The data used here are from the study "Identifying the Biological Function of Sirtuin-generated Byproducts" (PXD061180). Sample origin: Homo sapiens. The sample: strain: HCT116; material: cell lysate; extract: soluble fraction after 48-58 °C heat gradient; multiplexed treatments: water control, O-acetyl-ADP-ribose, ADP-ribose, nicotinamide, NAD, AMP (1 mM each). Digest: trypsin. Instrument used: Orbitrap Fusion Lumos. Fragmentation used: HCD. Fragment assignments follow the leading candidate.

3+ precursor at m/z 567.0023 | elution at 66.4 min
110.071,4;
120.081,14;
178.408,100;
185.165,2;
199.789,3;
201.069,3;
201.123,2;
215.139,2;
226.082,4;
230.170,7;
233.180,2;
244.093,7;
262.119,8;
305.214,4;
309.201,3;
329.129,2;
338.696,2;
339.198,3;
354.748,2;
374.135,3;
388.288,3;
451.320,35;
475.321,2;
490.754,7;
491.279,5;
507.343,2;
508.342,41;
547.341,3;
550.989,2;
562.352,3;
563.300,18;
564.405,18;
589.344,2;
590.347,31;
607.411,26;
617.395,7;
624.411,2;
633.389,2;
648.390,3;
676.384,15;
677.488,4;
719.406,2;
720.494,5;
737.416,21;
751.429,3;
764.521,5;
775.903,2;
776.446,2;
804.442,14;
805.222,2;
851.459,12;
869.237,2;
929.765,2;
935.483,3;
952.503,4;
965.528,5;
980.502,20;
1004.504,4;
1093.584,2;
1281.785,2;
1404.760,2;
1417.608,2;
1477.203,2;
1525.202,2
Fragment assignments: 305.214: cleaved tag; 451.320: y1+; 563.300: b2+; 564.405: y2+; 648.390: a3+; 676.384: b3+; 677.488: y3+; 764.521: y4+; 776.446: a4+; 804.442: b4+; 935.483: b5+; 1004.504: b6-H2O+
Best hit: [+304.2071]-EELQMSLLK[+304.2071] (very high, 99%)
Modified residues: a TMTpro tag on the N-terminus and a TMTpro tag on K9
Theoretical neutral mass: 1697.9883 Da
Error: -1.9 ppm
Backbone bonds with an ion: 7 of 8
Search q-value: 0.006
Protein match: Thyroid receptor-interacting protein 11 (TRIP11, Q15643)
Taxon: Homo sapiens
Order not shown by the fragments: E1-E2